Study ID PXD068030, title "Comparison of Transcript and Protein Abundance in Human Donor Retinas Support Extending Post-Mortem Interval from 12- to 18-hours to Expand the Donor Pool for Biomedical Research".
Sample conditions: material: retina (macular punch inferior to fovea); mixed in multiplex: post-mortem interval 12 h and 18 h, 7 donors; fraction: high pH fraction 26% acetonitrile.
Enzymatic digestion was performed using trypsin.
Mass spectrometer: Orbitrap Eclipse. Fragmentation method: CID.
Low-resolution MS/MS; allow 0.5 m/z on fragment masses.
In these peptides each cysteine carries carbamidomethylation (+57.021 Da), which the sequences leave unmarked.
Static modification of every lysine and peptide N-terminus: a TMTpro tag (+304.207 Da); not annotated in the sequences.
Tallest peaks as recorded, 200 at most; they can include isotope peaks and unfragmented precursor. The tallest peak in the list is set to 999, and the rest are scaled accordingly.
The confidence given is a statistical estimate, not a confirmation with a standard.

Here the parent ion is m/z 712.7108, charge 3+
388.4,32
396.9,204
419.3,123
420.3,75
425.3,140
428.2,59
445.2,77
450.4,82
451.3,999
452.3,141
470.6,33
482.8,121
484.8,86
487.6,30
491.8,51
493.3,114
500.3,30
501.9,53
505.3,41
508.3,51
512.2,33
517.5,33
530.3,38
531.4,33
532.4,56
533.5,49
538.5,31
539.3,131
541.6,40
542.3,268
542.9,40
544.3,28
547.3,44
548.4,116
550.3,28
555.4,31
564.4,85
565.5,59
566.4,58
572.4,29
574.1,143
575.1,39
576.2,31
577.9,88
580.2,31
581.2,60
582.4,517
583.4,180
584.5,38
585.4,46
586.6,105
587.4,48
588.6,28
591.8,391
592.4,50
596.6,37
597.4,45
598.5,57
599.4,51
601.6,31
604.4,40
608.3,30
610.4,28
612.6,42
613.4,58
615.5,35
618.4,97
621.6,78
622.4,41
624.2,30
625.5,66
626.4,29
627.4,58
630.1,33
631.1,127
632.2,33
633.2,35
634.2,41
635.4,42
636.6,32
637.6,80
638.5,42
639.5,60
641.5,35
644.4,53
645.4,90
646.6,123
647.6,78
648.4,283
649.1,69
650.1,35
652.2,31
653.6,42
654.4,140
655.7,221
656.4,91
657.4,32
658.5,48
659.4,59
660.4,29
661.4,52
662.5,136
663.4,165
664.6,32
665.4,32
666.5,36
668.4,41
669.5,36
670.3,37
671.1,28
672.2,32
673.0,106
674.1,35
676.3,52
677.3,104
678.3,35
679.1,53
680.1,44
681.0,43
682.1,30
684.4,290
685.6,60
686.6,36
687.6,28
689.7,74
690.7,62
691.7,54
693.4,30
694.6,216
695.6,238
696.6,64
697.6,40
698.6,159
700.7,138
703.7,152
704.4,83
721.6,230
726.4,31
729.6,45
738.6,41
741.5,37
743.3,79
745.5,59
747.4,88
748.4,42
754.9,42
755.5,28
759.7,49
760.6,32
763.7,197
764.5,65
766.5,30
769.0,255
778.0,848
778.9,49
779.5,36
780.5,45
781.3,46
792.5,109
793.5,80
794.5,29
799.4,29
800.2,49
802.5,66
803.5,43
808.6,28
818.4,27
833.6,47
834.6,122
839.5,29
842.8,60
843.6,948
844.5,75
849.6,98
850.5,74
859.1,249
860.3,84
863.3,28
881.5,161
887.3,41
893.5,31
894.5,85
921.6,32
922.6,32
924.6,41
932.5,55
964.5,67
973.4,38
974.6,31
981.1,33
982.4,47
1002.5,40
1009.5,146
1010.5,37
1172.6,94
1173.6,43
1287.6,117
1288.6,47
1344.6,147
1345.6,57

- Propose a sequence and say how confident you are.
  VDVEFDYDGPLMK
ID confidence: 99%

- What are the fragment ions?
  396.9 y4++, 425.3 y5++, 451.3 y1, 452.3 y1 iso1, 482.8 y6++, 564.4 y7++ or y2-H2O, 577.9 b7-H2O++, 582.4 y2, 583.4 y2 iso1, 618.4 b3, 673.0 b9++, 695.6 y9++, 721.6 b10++, 747.4 b4, 748.4 b4 iso1, 769.0 b11-H2O++, 778.0 b11++, 792.5 y4, 834.6 b12-H2O++, 843.6 b12++, 849.6 y5, 894.5 b5, 964.5 y6, 1009.5 b6, 1010.5 b6 iso1, 1172.6 b7, 1173.6 b7 iso1, 1287.6 b8, 1288.6 b8 iso1, 1344.6 b9, 1345.6 b9 iso1